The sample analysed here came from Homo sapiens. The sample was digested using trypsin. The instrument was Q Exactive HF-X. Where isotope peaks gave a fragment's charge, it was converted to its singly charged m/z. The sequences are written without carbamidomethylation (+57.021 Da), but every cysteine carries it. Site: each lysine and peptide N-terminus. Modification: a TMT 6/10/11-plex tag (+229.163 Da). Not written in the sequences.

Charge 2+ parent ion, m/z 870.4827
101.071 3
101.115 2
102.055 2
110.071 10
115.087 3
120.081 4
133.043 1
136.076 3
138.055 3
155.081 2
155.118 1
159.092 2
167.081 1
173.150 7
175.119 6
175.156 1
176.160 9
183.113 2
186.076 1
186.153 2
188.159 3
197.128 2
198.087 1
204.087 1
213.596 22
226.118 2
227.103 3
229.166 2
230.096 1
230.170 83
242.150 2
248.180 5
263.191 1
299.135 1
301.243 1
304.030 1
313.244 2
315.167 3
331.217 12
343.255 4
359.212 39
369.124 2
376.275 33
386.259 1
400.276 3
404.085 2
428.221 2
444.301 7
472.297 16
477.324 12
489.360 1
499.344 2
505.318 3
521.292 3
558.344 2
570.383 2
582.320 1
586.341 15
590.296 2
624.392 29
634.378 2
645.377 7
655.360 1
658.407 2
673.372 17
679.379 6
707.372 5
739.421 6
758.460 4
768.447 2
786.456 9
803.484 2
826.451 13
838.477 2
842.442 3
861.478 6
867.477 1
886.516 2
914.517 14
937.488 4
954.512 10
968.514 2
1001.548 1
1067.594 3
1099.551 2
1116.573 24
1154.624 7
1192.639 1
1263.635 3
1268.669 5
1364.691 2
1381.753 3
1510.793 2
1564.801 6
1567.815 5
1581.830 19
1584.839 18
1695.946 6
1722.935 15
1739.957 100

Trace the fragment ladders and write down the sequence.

At charge 2+, a precursor m/z of 870.4827 gives a neutral mass of 1738.951 Da.

Reading the y ions from the C-terminus, with water plus a proton (19.018) as the start:
y1 376.275: +357.257 = K(+229.16)
y2 477.324: +101.049 = T
y3 624.392: +147.068 = F
y4 739.421: +115.029 = D
y5 826.451: +87.030 = S
y6 954.512: +128.061 = Q
y7 1067.594: +113.082 = L/I
y8 1154.624: +87.030 = S
y9 1268.669: +114.045 = N
y10 1381.753: +113.084 = L/I
MH+ minus the last y ion: 358.21 = E with the terminal +229.16

b ladder, read from the N-terminal end, beginning with a proton (1.007):
b1 359.212: +358.205 = E with the terminal +229.16
b2 472.297: +113.085 = L/I
b3 586.341: +114.044 = N
b4 673.372: +87.031 = S
b5 786.456: +113.084 = L/I
b6 914.517: +128.061 = Q
b7 1001.548: +87.031 = S
b8 1116.573: +115.025 = D
b9 1263.635: +147.062 = F
b10 1364.691: +101.056 = T
From the final b ion to the whole peptide (MH+ minus water): 357.26 = K(+229.16)

Answer: the peptide is EINSLQSDFTK, with calculated mass 1738.951 Da. Caveat: nothing in these steps tells L from I.

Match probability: 99%
Annotated peaks: 376.275 y1; 477.324 y2; 624.392 y3; 739.421 y4; 826.451 y5; 954.512 y6; 1067.594 y7; 1154.624 y8; 1268.669 y9; 1381.753 y10; 359.212 b1; 472.297 b2; 586.341 b3; 673.372 b4; 786.456 b5; 914.517 b6; 1001.548 b7; 1116.573 b8; 1263.635 b9; 1364.691 b10; 937.488 y6-NH3; 655.360 b4-H2O; 768.447 b5-H2O; 1099.551 b8-NH3; 331.217 a1; 444.301 a2; 558.344 a3; 645.377 a4; 758.460 a5; 886.516 a6; 861.478 p-H2O²⁺; 1739.957 p; 242.150 int LQ; 315.167 int INS; 101.071 Imm-Q; 102.055 Imm-E; 120.081 Imm-F; 230.170 intact tag